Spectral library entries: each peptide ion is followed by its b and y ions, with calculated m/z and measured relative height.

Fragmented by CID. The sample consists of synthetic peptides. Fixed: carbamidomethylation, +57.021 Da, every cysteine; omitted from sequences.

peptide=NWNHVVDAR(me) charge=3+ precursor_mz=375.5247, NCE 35
m/z 130.59 (I=4) "y2^2"
m/z 189.13 (I=3) "y1"
m/z 237.64 (I=1) "y4^2"
m/z 260.17 (I=34) "y2"
m/z 276.62 (I=4) "b4^2"
m/z 287.17 (I=5) "y5^2"
m/z 301.13 (I=14) "b2"
m/z 326.15 (I=6) "b5^2"
m/z 355.70 (I=7) "y6^2"
m/z 375.20 (I=2) "y3"
m/z 412.72 (I=100) "y7^2"
m/z 433.20 (I=4) "b7^2"
m/z 474.27 (I=26) "y4"
m/z 505.76 (I=30) "y8^2"
m/z 552.23 (I=4) "b4"
m/z 573.34 (I=3) "y5"

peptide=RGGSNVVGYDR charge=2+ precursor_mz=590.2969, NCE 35
m/z 175.12 (I=16) "y1"
m/z 290.15 (I=2) "y2"
m/z 358.18 (I=2) "b4"
m/z 455.22 (I=2) "y8^2"
m/z 472.23 (I=6) "b5"
m/z 510.23 (I=10) "y4"
m/z 571.29 (I=16) "b6"
m/z 609.30 (I=10) "y5"
m/z 670.36 (I=32) "b7"
m/z 708.37 (I=5) "y6"
m/z 727.38 (I=16) "b8"
m/z 822.41 (I=3) "y7"
m/z 890.45 (I=13) "b9"
m/z 909.44 (I=2) "y8"
m/z 966.46 (I=6) "y9"
m/z 1005.47 (I=100) "b10"
m/z 1023.49 (I=29) "y10"

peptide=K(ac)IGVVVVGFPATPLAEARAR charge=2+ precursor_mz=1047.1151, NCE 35
m/z 341.22 (I=11) "b3"
m/z 402.26 (I=3) "y3"
m/z 440.29 (I=20) "b4"
m/z 473.29 (I=29) "y4"
m/z 528.30 (I=6) "y10^2"
m/z 539.36 (I=17) "b5"
m/z 555.34 (I=4) "b11^2"
m/z 576.83 (I=8) "y11^2"
m/z 602.34 (I=3) "y5"
m/z 605.86 (I=5) "b12^2"
m/z 638.42 (I=19) "b6"
m/z 650.36 (I=7) "y12^2"
m/z 654.39 (I=6) "b13^2"
m/z 673.37 (I=11) "y6"
m/z 678.87 (I=13) "y13^2"
m/z 728.41 (I=17) "y14^2"
m/z 737.49 (I=8) "b7"
m/z 746.45 (I=2) "b15^2"
m/z 777.94 (I=18) "y15^2"
m/z 786.46 (I=10) "y7"
m/z 794.51 (I=7) "b8"
m/z 810.97 (I=32) "b16^2"
m/z 827.48 (I=15) "y16^2"
m/z 846.49 (I=6) "b17^2"
m/z 877.01 (I=8) "y17^2"
m/z 883.51 (I=29) "y8"
m/z 905.52 (I=53) "y18^2"
m/z 924.54 (I=10) "b18^2"
m/z 941.58 (I=20) "b9"
m/z 962.06 (I=14) "y19^2"
m/z 984.56 (I=11) "y9"
m/z 1038.63 (I=100) "b10"
m/z 1055.60 (I=2) "y10"
m/z 1109.67 (I=5) "b11"
m/z 1152.65 (I=65) "y11"
m/z 1210.72 (I=6) "b12"
m/z 1299.72 (I=24) "y12"
m/z 1307.77 (I=5) "b13"
m/z 1356.74 (I=39) "y13"
m/z 1420.86 (I=3) "b14"
m/z 1455.81 (I=23) "y14"
m/z 1491.89 (I=2) "b15"
m/z 1554.88 (I=14) "y15"
m/z 1620.94 (I=9) "b16"
m/z 1653.94 (I=9) "y16"
m/z 1691.97 (I=3) "b17"
m/z 1753.01 (I=2) "y17"
m/z 1810.03 (I=3) "y18"
m/z 1848.07 (I=5) "b18"
m/z 1919.11 (I=16) "b19"

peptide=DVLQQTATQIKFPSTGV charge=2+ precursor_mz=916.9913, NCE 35
m/z 328.19 (I=1) "b3"
m/z 424.75 (I=3) "y8^2"
m/z 456.25 (I=2) "b4"
m/z 460.24 (I=40) "y5"
m/z 584.30 (I=3) "b5"
m/z 607.31 (I=34) "y6"
m/z 685.35 (I=6) "b6"
m/z 687.37 (I=2) "b12^2"
m/z 689.37 (I=1) "y13^2"
m/z 735.40 (I=100) "y7"
m/z 753.40 (I=8) "y14^2"
m/z 756.39 (I=11) "b7"
m/z 779.42 (I=3) "b14^2"
m/z 809.94 (I=10) "y15^2"
m/z 829.94 (I=14) "b15^2"
m/z 848.49 (I=43) "y8"
m/z 857.44 (I=9) "b8"
m/z 858.45 (I=13) "b16^2"
m/z 859.48 (I=4) "y16^2"
m/z 976.55 (I=12) "y9"
m/z 985.49 (I=18) "b9"
m/z 1077.59 (I=21) "y10"
m/z 1098.58 (I=74) "b10"
m/z 1148.63 (I=11) "y11"
m/z 1226.67 (I=10) "b11"
m/z 1249.68 (I=9) "y12"
m/z 1373.74 (I=54) "b12"
m/z 1377.74 (I=5) "y13"
m/z 1557.83 (I=2) "b14"

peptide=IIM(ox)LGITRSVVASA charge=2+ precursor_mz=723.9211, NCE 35
m/z 248.12 (I=7) "y3"
m/z 347.19 (I=10) "y4"
m/z 374.21 (I=6) "b3"
m/z 446.26 (I=2) "y5"
m/z 457.78 (I=2) "b8^2"
m/z 487.29 (I=4) "b4"
m/z 501.29 (I=3) "b9^2"
m/z 533.29 (I=7) "y6"
m/z 537.32 (I=7) "y11^2"
m/z 544.32 (I=17) "b5"
m/z 550.83 (I=11) "b10^2"
m/z 600.36 (I=55) "b11^2"
m/z 610.84 (I=5) "y12^2"
m/z 635.88 (I=100) "b12^2"
m/z 657.40 (I=14) "b6"
m/z 667.38 (I=4) "y13^2"
m/z 679.40 (I=41) "b13^2"
m/z 689.39 (I=7) "y7"
m/z 758.45 (I=4) "b7"
m/z 790.44 (I=14) "y8"
m/z 903.53 (I=8) "y9"
m/z 914.55 (I=10) "b8"
m/z 960.55 (I=10) "y10"
m/z 1001.58 (I=9) "b9"
m/z 1073.63 (I=5) "y11"
m/z 1100.65 (I=52) "b10"
m/z 1199.72 (I=46) "b11"
m/z 1220.67 (I=3) "y12"
m/z 1270.76 (I=10) "b12"

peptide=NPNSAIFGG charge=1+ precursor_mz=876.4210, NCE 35
m/z 280.13 (I=1) "y3"
m/z 326.15 (I=1) "b3"
m/z 393.21 (I=1) "y4"
m/z 413.18 (I=3) "b4"
m/z 464.25 (I=2) "y5"
m/z 484.22 (I=19) "b5"
m/z 551.28 (I=7) "y6"
m/z 597.30 (I=100) "b6"
m/z 665.33 (I=12) "y7"
m/z 744.37 (I=96) "b7"
m/z 762.38 (I=23) "y8"
m/z 801.39 (I=40) "b8"

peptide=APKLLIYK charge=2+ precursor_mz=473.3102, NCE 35
m/z 147.11 (I=4) "y1"
m/z 169.10 (I=5) "b2"
m/z 297.19 (I=3) "b3"
m/z 310.18 (I=14) "y2"
m/z 389.27 (I=63) "y6^2"
m/z 410.28 (I=7) "b4"
m/z 423.26 (I=7) "y3"
m/z 437.79 (I=100) "y7^2"
m/z 523.36 (I=6) "b5"
m/z 536.34 (I=14) "y4"
m/z 636.44 (I=19) "b6"
m/z 649.43 (I=31) "y5"
m/z 777.52 (I=25) "y6"
m/z 799.51 (I=18) "b7"
m/z 874.58 (I=3) "y7"

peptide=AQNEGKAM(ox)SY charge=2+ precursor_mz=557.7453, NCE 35
m/z 200.10 (I=35) "b2"
m/z 269.11 (I=16) "y2"
m/z 314.15 (I=12) "b3"
m/z 350.17 (I=7) "b7^2"
m/z 416.15 (I=12) "y3"
m/z 423.69 (I=12) "b8^2"
m/z 443.19 (I=37) "b4"
m/z 458.20 (I=40) "y8^2"
m/z 467.21 (I=49) "b9^2"
m/z 487.19 (I=19) "y4"
m/z 500.21 (I=7) "b5"
m/z 522.23 (I=9) "y9^2"
m/z 615.28 (I=5) "y5"
m/z 628.30 (I=5) "b6"
m/z 672.30 (I=56) "y6"
m/z 699.34 (I=14) "b7"
m/z 801.34 (I=16) "y7"
m/z 846.38 (I=53) "b8"
m/z 915.39 (I=100) "y8"
m/z 933.41 (I=5) "b9"

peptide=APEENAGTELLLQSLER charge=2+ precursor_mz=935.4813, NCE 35
m/z 298.14 (I=2) "b3"
m/z 304.16 (I=4) "y2"
m/z 417.25 (I=5) "y3"
m/z 427.18 (I=5) "b4"
m/z 504.28 (I=41) "y4"
m/z 541.23 (I=11) "b5"
m/z 612.26 (I=14) "b6"
m/z 632.34 (I=48) "y5"
m/z 669.28 (I=2) "b7"
m/z 745.42 (I=73) "y6"
m/z 770.33 (I=3) "b8"
m/z 851.44 (I=1) "y15^2"
m/z 858.50 (I=51) "y7"
m/z 899.37 (I=9) "b9"
m/z 899.96 (I=22) "y16^2"
m/z 971.59 (I=39) "y8"
m/z 1012.46 (I=10) "b10"
m/z 1100.63 (I=37) "y9"
m/z 1125.54 (I=17) "b11"
m/z 1201.68 (I=26) "y10"
m/z 1238.63 (I=15) "b12"
m/z 1258.70 (I=100) "y11"
m/z 1329.74 (I=35) "y12"
m/z 1366.68 (I=15) "b13"
m/z 1443.78 (I=27) "y13"
m/z 1453.72 (I=2) "b14"
m/z 1566.80 (I=2) "b15"
m/z 1572.82 (I=11) "y14"
m/z 1695.84 (I=5) "b16"
m/z 1701.87 (I=5) "y15"

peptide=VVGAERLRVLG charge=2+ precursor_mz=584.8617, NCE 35
m/z 189.12 (I=4) "y2"
m/z 199.14 (I=11) "b2"
m/z 256.17 (I=8) "b3"
m/z 288.19 (I=1) "y3"
m/z 327.20 (I=4) "b4"
m/z 357.24 (I=76) "y6^2"
m/z 421.76 (I=5) "y7^2"
m/z 441.27 (I=100) "b8^2"
m/z 444.29 (I=13) "y4"
m/z 456.25 (I=8) "b5"
m/z 457.28 (I=9) "y8^2"
m/z 485.79 (I=30) "y9^2"
m/z 490.80 (I=48) "b9^2"
m/z 535.33 (I=27) "y10^2"
m/z 547.35 (I=82) "b10^2"
m/z 557.38 (I=51) "y5"
m/z 612.35 (I=14) "b6"
m/z 713.48 (I=8) "y6"
m/z 725.43 (I=6) "b7"
m/z 842.52 (I=3) "y7"
m/z 881.53 (I=3) "b8"
m/z 970.58 (I=11) "y9"
m/z 980.60 (I=3) "b9"

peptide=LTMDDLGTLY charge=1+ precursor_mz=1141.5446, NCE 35
m/z 461.21 (I=2) "b4"
m/z 566.32 (I=3) "y5"
m/z 576.23 (I=4) "b5"
m/z 681.35 (I=2) "y6"
m/z 689.32 (I=9) "b6"
m/z 746.34 (I=9) "b7"
m/z 847.39 (I=23) "b8"
m/z 927.41 (I=2) "y8"
m/z 960.47 (I=100) "b9"

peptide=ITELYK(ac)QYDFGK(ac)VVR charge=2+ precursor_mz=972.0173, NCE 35
m/z 274.19 (I=7) "y2"
m/z 344.18 (I=7) "b3"
m/z 373.26 (I=42) "y3"
m/z 431.74 (I=1) "y7^2"
m/z 457.27 (I=7) "b4"
m/z 541.28 (I=2) "b8^2"
m/z 543.36 (I=23) "y4"
m/z 577.30 (I=2) "y9^2"
m/z 598.80 (I=1) "b9^2"
m/z 600.38 (I=78) "y5"
m/z 620.33 (I=15) "b5"
m/z 662.36 (I=4) "y10^2"
m/z 700.84 (I=1) "b11^2"
m/z 743.89 (I=14) "y11^2"
m/z 747.45 (I=68) "y6"
m/z 790.43 (I=35) "b6"
m/z 800.43 (I=22) "y12^2"
m/z 862.48 (I=89) "y7"
m/z 864.95 (I=17) "y13^2"
m/z 884.96 (I=1) "b14^2"
m/z 915.48 (I=5) "y14^2"
m/z 918.49 (I=42) "b7"
m/z 1025.54 (I=100) "y8"
m/z 1081.56 (I=39) "b8"
m/z 1153.60 (I=97) "y9"
m/z 1196.58 (I=35) "b9"
m/z 1323.71 (I=69) "y10"
m/z 1343.65 (I=32) "b10"
m/z 1400.67 (I=12) "b11"
m/z 1486.77 (I=29) "y11"
m/z 1570.78 (I=40) "b12"
m/z 1599.85 (I=4) "y12"
m/z 1669.85 (I=30) "b13"
m/z 1768.92 (I=27) "b14"

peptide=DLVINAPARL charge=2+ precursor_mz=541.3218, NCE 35
m/z 229.12 (I=28) "b2"
m/z 328.19 (I=50) "b3"
m/z 427.27 (I=25) "y8^2"
m/z 441.27 (I=41) "b4"
m/z 456.29 (I=56) "y4"
m/z 475.77 (I=38) "b9^2"
m/z 483.81 (I=12) "y9^2"
m/z 527.33 (I=34) "y5"
m/z 555.31 (I=6) "b5"
m/z 626.35 (I=100) "b6"
m/z 641.37 (I=72) "y6"
m/z 723.40 (I=3) "b7"
m/z 754.46 (I=81) "y7"
m/z 853.53 (I=16) "y8"